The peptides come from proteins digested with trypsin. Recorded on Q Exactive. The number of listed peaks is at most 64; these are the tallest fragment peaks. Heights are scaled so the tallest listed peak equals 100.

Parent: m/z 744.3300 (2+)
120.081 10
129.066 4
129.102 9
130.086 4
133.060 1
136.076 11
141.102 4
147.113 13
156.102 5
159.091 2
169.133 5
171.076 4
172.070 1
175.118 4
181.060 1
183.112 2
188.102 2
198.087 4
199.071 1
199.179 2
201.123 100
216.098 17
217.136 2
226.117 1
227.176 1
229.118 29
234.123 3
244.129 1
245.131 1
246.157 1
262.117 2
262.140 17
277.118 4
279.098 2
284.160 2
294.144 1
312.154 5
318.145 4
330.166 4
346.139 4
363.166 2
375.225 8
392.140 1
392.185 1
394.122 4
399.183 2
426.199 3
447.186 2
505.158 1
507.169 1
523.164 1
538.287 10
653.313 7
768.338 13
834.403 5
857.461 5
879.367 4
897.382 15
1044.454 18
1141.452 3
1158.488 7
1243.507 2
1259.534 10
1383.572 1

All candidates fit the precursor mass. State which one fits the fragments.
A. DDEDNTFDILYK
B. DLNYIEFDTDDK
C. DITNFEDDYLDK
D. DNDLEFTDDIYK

DITNFEDDYLDK, listed as C. The b and y ion matches total 1 for A, 4 for B, 12 for C and 3 for D.

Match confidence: very high, 99%
Explained peaks: 201.123 -> a2, 229.118 -> b2, 1044.454 -> y8, 216.098 -> int. TN, 262.140 -> y2, 897.382 -> y7, 768.338 -> y6, 147.113 -> y1, 136.076 -> Imm-Y, 538.287 -> y4, 1259.534 -> y10, 120.081 -> Imm-F, 129.102 -> y1-H2O, 375.225 -> y3, 653.313 -> y5, 1158.488 -> y9, 312.154 -> b3-H2O, 130.086 -> y1-NH3, 277.118 -> int. FE, 330.166 -> b3, 879.367 -> y7-H2O, 394.122 -> int. DDY, 198.087 -> int. TN-H2O, 234.123 -> int. NF-CO, 426.199 -> b4-H2O, 262.117 -> int. NF, 363.166 -> int. TNF, 279.098 -> int. DY, 188.102 -> int. TN-CO, 523.164 -> int. EDDY, 244.129 -> y2-H2O, 507.169 -> int. FEDD